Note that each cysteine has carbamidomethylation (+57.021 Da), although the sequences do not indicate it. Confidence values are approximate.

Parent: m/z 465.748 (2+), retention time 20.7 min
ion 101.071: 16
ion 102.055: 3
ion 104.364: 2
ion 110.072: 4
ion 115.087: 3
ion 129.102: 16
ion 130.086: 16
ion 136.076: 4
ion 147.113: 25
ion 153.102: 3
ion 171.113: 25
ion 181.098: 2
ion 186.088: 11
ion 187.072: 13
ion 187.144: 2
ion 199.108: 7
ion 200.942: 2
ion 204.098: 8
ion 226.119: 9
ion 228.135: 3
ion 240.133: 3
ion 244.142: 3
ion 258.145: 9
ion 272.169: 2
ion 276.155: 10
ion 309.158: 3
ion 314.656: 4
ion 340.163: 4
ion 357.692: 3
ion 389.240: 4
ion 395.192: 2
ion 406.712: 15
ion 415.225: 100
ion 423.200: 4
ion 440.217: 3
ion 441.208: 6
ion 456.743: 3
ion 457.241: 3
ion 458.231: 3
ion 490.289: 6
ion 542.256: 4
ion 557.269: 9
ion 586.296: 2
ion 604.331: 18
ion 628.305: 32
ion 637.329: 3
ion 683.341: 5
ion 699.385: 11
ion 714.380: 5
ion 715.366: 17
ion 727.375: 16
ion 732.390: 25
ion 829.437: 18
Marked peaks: 147.113 = y1 +K | 276.155 = y2 +E | 389.240 = y3 +L | 490.289 = y4 +T | 604.331 = y5 +N | 732.390 = y6 +Q | 829.437 = y7 +P | 415.225 = y7^2 | 199.108 = b2 +TP | 441.208 = b4 +QN | 542.256 = b5 +T | 129.102 = y1-H2O | 130.086 = y1-NH3 | 258.145 = y2-H2O | 714.380 = y6-H2O | 715.366 = y6-NH3 | 357.692 = y6-H2O^2 | 406.712 = y7-NH3^2 | 181.098 = b2-H2O | 309.158 = b3-H2O | 423.200 = b4-H2O | 637.329 = b6-H2O | 171.113 = a2 | 456.743 = precursor-H2O^2 | 457.241 = precursor-NH3^2 | 226.119 = int. PQ | 340.163 = int. PQN | 683.341 = int. PQNTLE | 101.071 = immonium Q | 102.055 = immonium E
Possible peptides: {"TPQNTLEK": "99%"}
Mods: none
Theoretical neutral mass: 929.4818 Da
Backbone bonds with an ion: 7 of 7
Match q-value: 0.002
From protein: Vitellogenin (RvY_01073-1, A0A1D1UL42)
Cleavage: one end was not made by the enzyme
Residues the ladder does not order: none

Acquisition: The study's record names Ramazzottius varieornatus and Hypsibius exemplaris. Two tardigrade species with different desiccation tolerance were compared by proteomics of their isolated storage cells, aiming to identify protein differences that could explain the tolerance disparity. Storage cells were isolated from starved adult animals of each species. Sample details: material: storage cells; treatment: starved 48 h. Digest: trypsin. Run on Orbitrap Exploris 480, fragmented with HCD.